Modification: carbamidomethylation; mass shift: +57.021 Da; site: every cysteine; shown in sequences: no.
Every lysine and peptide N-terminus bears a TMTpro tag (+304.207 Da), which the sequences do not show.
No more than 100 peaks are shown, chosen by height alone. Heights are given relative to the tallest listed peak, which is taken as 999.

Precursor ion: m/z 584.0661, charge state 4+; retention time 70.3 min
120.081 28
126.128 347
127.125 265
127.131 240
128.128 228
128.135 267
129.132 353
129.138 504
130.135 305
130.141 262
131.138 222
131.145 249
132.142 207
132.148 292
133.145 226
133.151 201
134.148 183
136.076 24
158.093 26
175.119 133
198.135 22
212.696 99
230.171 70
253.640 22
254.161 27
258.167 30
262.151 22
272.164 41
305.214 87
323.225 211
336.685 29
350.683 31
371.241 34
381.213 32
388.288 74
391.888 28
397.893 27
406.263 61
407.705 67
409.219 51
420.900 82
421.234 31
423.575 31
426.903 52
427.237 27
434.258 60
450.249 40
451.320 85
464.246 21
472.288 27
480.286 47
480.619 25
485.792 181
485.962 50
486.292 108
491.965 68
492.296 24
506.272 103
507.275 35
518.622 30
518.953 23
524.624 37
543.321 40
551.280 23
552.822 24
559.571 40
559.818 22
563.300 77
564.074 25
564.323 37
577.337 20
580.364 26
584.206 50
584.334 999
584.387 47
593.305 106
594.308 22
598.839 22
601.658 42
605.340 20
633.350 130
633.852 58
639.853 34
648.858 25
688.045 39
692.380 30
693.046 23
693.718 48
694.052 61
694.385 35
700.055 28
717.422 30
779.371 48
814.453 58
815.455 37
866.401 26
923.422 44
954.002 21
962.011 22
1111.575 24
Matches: {"EEHGGLIRS[Phospho]PRHEK": "very strong"}
Mods: phosphorylation on S9 | Formula: C85[13C]14H164N27[15N]4O31P | Precursor mass error: +2.3 ppm | Explained intensity: 59% | Backbone bonds with an ion: 10 of 13 | Source protein: Splicing factor U2AF 65 kDa subunit (U2af2, P26369) | Position in protein: 71-84 | Taxon: Mus musculus | Measured neutral mass: 2332.235 Da
Peaks accounted for:
  126.13 tag reporter
  127.13 tag reporter
  127.13 tag reporter
  128.13 tag reporter
  128.14 tag reporter
  129.13 tag reporter
  129.14 tag reporter
  130.14 tag reporter
  130.14 tag reporter
  131.14 tag reporter
  131.15 tag reporter
  132.14 tag reporter
  132.15 tag reporter
  133.15 tag reporter
  133.15 tag reporter
  134.15 tag reporter
  305.21 cleaved tag
  350.68 b3++
  406.26 a1
  407.71 b5++
  434.26 b1
  451.32 y1
  464.25 b6++
  485.79 y5++
  486.29 y5++ isotope
  559.57 parent-H3PO4++++
  559.82 parent-H3PO4++++ isotope
  563.30 b2
  580.36 y2
  598.84 b8++
  633.35 b9-H3PO4++
  633.85 b9-H3PO4++ isotope
  717.42 y3

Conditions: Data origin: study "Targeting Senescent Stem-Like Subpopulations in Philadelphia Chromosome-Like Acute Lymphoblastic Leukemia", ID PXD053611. Sample from Mus musculus. The sample: run type: fraction series; material: leukemia cells from xenograft; health: CRLF2-rearranged Ph-like B-cell acute lymphoblastic leukemia; treatment: ruxolitinib in vivo; extract: TiO2 phosphopeptide enrichment; mixed channels: ruxolitinib 0, 3, 7, 28, 56 days in two xenograft models; fraction: 17. The sample was digested using trypsin. Acquisition: HCD on Q Exactive HF.